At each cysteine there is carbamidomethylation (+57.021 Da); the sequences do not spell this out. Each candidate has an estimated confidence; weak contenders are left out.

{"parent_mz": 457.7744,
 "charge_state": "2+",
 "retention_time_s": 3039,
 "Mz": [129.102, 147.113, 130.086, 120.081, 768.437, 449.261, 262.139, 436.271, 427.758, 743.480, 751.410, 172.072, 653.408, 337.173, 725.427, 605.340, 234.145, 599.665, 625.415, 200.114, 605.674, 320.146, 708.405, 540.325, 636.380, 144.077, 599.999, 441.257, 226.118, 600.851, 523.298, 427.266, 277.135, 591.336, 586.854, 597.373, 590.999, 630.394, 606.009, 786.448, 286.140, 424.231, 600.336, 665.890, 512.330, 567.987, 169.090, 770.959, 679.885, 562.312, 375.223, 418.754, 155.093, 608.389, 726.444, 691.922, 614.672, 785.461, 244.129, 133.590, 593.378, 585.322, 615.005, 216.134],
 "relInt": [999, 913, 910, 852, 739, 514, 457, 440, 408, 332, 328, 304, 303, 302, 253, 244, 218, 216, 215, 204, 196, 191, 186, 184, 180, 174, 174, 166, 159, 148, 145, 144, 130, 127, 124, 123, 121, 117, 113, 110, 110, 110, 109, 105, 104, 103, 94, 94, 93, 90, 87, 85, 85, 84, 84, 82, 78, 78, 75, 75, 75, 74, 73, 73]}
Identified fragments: y1-H2O (129.102) | y1-NH3 (130.086) | a1 (144.077) | y1 (147.113) | b1 (172.072) | y2-H2O (244.129) | y2 (262.139) | y3 (375.223) | b3-NH3 (424.231) | b3 (441.257) | parent-NH3^2 (449.261) | a4 (512.330) | b4-NH3 (523.298) | b4 (540.325) | a5 (625.415) | y5 (630.394) | b5-NH3 (636.380) | b5 (653.408) | y6-NH3 (726.444) | y6 (743.480) | b6-NH3 (751.410) | b6 (768.437)
Peptide call: (+43.01)-QLRVLDK (very likely)
PTMs: carbamylation on the N-terminus
Mass error: -0.3 ppm
Explained intensity: 52%
Backbone bonds with an ion: 6 of 6
Order taken from the database: none

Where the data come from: Digestion protease: trypsin. Measured on Orbitrap Exploris 480 (HCD).